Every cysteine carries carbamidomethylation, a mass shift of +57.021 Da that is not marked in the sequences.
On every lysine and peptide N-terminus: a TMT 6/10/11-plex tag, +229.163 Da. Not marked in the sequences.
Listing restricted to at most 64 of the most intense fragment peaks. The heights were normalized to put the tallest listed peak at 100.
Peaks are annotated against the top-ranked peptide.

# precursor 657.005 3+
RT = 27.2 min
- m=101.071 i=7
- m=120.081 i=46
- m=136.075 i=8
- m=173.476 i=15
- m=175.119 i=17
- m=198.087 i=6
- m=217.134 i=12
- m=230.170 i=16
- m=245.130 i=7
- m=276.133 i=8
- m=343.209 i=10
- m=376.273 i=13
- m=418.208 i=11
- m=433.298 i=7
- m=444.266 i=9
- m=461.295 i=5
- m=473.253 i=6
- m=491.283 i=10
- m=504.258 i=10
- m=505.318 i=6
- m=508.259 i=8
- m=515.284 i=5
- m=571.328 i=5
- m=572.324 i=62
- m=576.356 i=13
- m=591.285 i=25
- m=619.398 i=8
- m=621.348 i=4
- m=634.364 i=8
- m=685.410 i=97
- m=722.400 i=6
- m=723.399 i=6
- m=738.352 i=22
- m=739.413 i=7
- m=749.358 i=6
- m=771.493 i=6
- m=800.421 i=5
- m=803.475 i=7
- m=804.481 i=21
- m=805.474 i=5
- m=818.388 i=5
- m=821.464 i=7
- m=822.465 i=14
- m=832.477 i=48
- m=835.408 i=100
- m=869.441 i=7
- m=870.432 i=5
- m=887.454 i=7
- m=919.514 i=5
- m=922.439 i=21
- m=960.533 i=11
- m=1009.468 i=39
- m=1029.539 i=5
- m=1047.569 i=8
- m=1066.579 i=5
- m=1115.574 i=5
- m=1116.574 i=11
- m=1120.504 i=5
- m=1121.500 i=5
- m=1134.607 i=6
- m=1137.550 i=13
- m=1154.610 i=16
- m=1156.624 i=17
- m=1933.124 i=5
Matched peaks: immonium Q = 101.071; immonium F = 120.081; y1+ = 175.119; internal PF-CO = 217.134; whole tag = 230.170; internal PF = 245.130; internal FQ = 276.133; y8++ = 418.208; b2+ = 444.266; y5+ = 504.258; b3+ = 572.324; y6+ = 591.285; b4+ = 685.410; y7+ = 738.352; a5+ = 804.481; y8-NH3+ = 818.388; b5+ = 832.477; y8+ = 835.408; y9+ = 922.439; b6+ = 960.533; y10+ = 1009.468; b7+ = 1047.569; y11-NH3+ = 1120.504; y11-NH3+ 13C = 1121.500; b8+ = 1134.607
First choice: DVQLFQSSPFSSAGNR (prob. 99%)
Formula: C83[13C]4H134N23[15N]O28; Calculated mass: 1967.9904 Da; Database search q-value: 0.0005; Stretches of unproven order: D1-V2, S12-N15

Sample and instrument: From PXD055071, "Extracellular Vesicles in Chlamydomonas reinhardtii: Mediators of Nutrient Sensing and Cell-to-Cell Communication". The sample was sourced from Chlamydomonas reinhardtii. Cleavage enzyme: trypsin. For these measurements the instrument was Orbitrap Fusion and fragmentation was done by HCD.